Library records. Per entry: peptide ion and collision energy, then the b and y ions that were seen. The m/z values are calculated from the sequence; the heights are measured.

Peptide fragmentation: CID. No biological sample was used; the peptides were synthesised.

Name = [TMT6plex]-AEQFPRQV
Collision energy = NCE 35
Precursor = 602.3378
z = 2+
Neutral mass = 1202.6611
246.145|4.0 (y(2))
250.153|1.0 (y(4)++)
301.207|16.0 (b(1))
387.716|3.0 (y(6)++)
402.246|15.0 (y(3))
430.250|57.0 (b(2))
452.238|1.0 (y(7)++)
479.769|98.0 (b(6)++)
499.299|30.0 (y(4))
543.798|47.0 (b(7)++)
558.308|45.0 (b(3))
646.367|15.0 (y(5))
705.377|100.0 (b(4))
774.426|48.0 (y(6))
802.430|5.0 (b(5))
903.468|22.0 (y(7))
958.531|23.0 (b(6))

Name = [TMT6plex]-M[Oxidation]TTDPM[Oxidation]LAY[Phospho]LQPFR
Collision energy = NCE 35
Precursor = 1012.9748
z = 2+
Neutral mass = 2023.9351
377.206|2.0 (b(1))
419.240|7.0 (y(3))
478.253|2.0 (b(2))
547.299|3.0 (y(4))
579.301|3.0 (b(3))
660.383|3.0 (y(5))
694.328|79.0 (b(4))
774.352|1.0 (y(12)++)
903.412|6.0 (y(6))
938.416|3.0 (b(6))
974.450|8.0 (y(7))
1051.500|2.0 (b(7))
1087.534|4.0 (y(8))
1122.537|2.0 (b(8))
1234.569|5.0 (y(9))
1331.622|100.0 (y(10))
1365.567|2.0 (b(9))
1446.649|4.0 (y(11))
1478.651|3.0 (b(10))
1547.696|2.0 (y(12))
1606.710|5.0 (b(11))
1648.744|2.0 (y(13))
1850.831|1.0 (b(13))

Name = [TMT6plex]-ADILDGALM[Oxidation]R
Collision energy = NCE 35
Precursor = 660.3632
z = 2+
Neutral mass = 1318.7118
301.207|5.0 (b(1))
416.234|33.0 (b(2))
529.318|8.0 (b(3))
563.297|51.0 (y(5))
642.402|7.0 (b(4))
678.324|2.0 (y(6))
757.429|100.0 (b(5))
791.408|3.0 (y(7))
814.451|3.0 (b(6))
885.488|10.0 (b(7))
904.492|12.0 (y(8))
998.572|8.0 (b(8))
1019.519|2.0 (y(9))
1145.607|2.0 (b(9))

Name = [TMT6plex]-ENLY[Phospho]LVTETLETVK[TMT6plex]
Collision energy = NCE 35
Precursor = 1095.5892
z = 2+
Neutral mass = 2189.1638
359.213|7.0 (b(1))
376.276|46.0 (y(1))
473.256|13.0 (b(2))
475.344|11.0 (y(2))
524.808|2.0 (y(7)++)
575.332|4.0 (y(8)++)
576.392|17.0 (y(3))
586.340|11.0 (b(3))
624.866|5.0 (y(9)++)
681.408|2.0 (y(10)++)
705.434|13.0 (y(4))
802.923|10.0 (y(11)++)
818.518|18.0 (y(5))
829.369|22.0 (b(4))
859.465|11.0 (y(12)++)
916.486|11.0 (y(13)++)
919.566|36.0 (y(6))
942.453|38.0 (b(5))
1041.522|100.0 (b(6))
1048.609|82.0 (y(7))
1142.570|18.0 (b(7))
1149.656|40.0 (y(8))
1248.725|29.0 (y(9))
1271.612|28.0 (b(8))
1361.809|21.0 (y(10))
1372.660|11.0 (b(9))
1485.744|10.0 (b(10))
1604.839|7.0 (y(11))
1614.786|9.0 (b(11))
1715.834|4.0 (b(12))
1717.923|7.0 (y(12))
1814.903|5.0 (b(13))
1831.966|6.0 (y(13))

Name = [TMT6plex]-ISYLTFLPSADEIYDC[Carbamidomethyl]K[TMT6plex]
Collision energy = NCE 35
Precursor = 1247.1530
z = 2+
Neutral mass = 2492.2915
430.286|4.0 (b(2))
536.306|22.0 (y(2))
593.350|11.0 (b(3))
651.333|4.0 (y(3))
706.434|18.0 (b(4))
807.481|21.0 (b(5))
814.397|8.0 (y(4))
927.481|8.0 (y(5))
954.550|37.0 (b(6))
1056.523|17.0 (y(6))
1067.634|61.0 (b(7))
1171.550|6.0 (y(7))
1322.756|1.0 (b(10))
1329.619|6.0 (y(9))
1426.672|100.0 (y(10))
1437.783|7.0 (b(11))
1539.756|22.0 (y(11))
1566.825|2.0 (b(12))
1679.909|2.0 (b(13))
1686.825|10.0 (y(12))
1787.872|11.0 (y(13))
1842.973|1.0 (b(14))
1900.956|4.0 (y(14))
1958.000|6.0 (b(15))

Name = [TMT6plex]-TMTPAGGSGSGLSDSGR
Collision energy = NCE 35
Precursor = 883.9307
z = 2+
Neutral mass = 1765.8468
319.172|36.0 (y(3))
331.218|17.0 (b(1))
418.199|4.0 (y(9)++)
434.199|9.0 (y(4))
461.715|2.0 (y(10)++)
462.258|28.0 (b(2))
521.231|3.0 (y(5))
563.306|47.0 (b(3))
602.781|2.0 (y(14)++)
634.315|2.0 (y(6))
691.337|5.0 (y(7))
731.396|13.0 (b(5))
778.369|4.0 (y(8))
788.417|7.0 (b(6))
835.390|8.0 (y(9))
845.439|7.0 (b(7))
922.422|5.0 (y(10))
932.471|7.0 (b(8))
979.444|7.0 (y(11))
989.492|5.0 (b(9))
1036.465|17.0 (y(12))
1076.524|6.0 (b(10))
1107.503|6.0 (y(13))
1133.546|5.0 (b(11))
1204.555|100.0 (y(14))
1246.630|9.0 (b(12))
1305.603|20.0 (y(15))
1333.662|4.0 (b(13))
1436.643|14.0 (y(16))
1448.689|47.0 (b(14))
1535.721|1.0 (b(15))
1592.742|4.0 (b(16))

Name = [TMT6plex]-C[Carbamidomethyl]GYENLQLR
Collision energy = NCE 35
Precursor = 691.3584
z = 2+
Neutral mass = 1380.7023
288.203|6.0 (y(2))
322.198|3.0 (y(5)++)
390.201|47.0 (b(1))
416.262|10.0 (y(3))
447.222|27.0 (b(2))
468.251|4.0 (y(7)++)
496.762|3.0 (y(8)++)
529.346|15.0 (y(4))
610.286|54.0 (b(3))
643.389|99.0 (y(5))
739.328|97.0 (b(4))
772.431|24.0 (y(6))
853.371|100.0 (b(5))
935.495|23.0 (y(7))
966.455|67.0 (b(6))
992.516|87.0 (y(8))
1094.514|78.0 (b(7))
1207.598|53.0 (b(8))

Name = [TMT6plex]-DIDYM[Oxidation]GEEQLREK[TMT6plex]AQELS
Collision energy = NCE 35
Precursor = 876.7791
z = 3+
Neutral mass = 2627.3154
345.197|21.4 (b(1))
458.281|7.1 (b(2))
573.308|100.0 (b(3))
715.912|21.4 (y(10)++)
736.371|14.3 (b(4))
780.433|35.7 (y(11)++)
798.382|21.4 (b(11)++)
904.530|14.3 (y(6))
1028.515|100.0 (y(15)++)
1033.573|14.3 (y(7))
1069.471|14.3 (b(7))
1142.570|21.4 (y(17)++)
1198.514|7.1 (b(8))
1205.602|50.0 (b(16)++)

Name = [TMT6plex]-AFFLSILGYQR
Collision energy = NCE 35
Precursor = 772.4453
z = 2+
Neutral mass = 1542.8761
301.207|41.0 (b(1))
303.178|4.0 (y(2))
318.677|1.0 (y(5)++)
375.219|2.0 (y(6)++)
418.735|2.0 (y(7)++)
448.276|58.0 (b(2))
466.241|7.0 (y(3))
475.277|2.0 (y(8)++)
523.262|38.0 (y(4))
548.811|2.0 (y(9)++)
595.344|76.0 (b(3))
622.345|3.0 (y(10)++)
636.346|83.0 (y(5))
708.428|79.0 (b(4))
749.430|81.0 (y(6))
795.460|71.0 (b(5))
836.462|100.0 (y(7))
908.544|55.0 (b(6))
949.547|73.0 (y(8))
1021.628|72.0 (b(7))
1078.650|52.0 (b(8))
1096.615|85.0 (y(9))
1241.713|19.0 (b(9))
1243.683|94.0 (y(10))
1369.772|19.0 (b(10))